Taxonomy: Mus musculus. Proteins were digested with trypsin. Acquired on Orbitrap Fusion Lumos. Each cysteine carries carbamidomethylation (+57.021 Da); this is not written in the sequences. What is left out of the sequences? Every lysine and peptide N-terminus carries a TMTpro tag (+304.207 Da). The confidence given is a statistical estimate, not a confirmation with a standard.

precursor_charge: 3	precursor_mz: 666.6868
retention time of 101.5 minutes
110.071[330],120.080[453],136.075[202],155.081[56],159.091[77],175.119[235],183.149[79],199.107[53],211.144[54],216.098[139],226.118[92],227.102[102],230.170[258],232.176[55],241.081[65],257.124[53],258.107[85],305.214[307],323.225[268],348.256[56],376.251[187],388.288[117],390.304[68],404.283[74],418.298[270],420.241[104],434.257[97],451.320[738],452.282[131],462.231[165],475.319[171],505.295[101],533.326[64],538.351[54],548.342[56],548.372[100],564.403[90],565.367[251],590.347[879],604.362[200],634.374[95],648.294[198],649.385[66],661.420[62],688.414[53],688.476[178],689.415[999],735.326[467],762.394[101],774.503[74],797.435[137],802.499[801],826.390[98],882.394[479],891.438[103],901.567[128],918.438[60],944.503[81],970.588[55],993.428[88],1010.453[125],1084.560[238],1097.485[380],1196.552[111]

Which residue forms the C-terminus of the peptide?
It is arginine (R).

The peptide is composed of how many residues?
Length: 16 residues.

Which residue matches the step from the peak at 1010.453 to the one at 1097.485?
The observed gap, 87.032, agrees with the residue mass of serine (S), 87.032.

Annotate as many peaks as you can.
- 175.119: y_1
- 462.231: y_4
- 648.294: y_6
- 735.326: y_7
- 882.394: y_8
- 1010.453: y_9
- 1097.485: y_10
- 1196.552: y_11
- 418.298: b_1
- 475.319: b_2
- 590.347: b_3
- 689.415: b_4
- 802.499: b_5
- 901.567: b_6
- 993.428: y_9-NH3
- 970.588: b_7-H2O
- 390.304: a_1
- 661.420: a_4
- 774.503: a_5
- 216.098: int SQ
- 120.080: Imm-F
- 305.214: intact tag

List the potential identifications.
IGDVLVSQFSGESAER
Match probability: 99%

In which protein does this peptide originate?
A-kinase anchor protein 13 (Akap13, E9Q394), residues 2040 to 2055.

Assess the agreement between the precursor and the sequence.
With a calculated m/z of 666.6870, the error comes to -0.2 ppm.

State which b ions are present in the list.
b1, b2, b3, b4, b5 and b6.

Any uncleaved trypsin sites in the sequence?
No missed sites.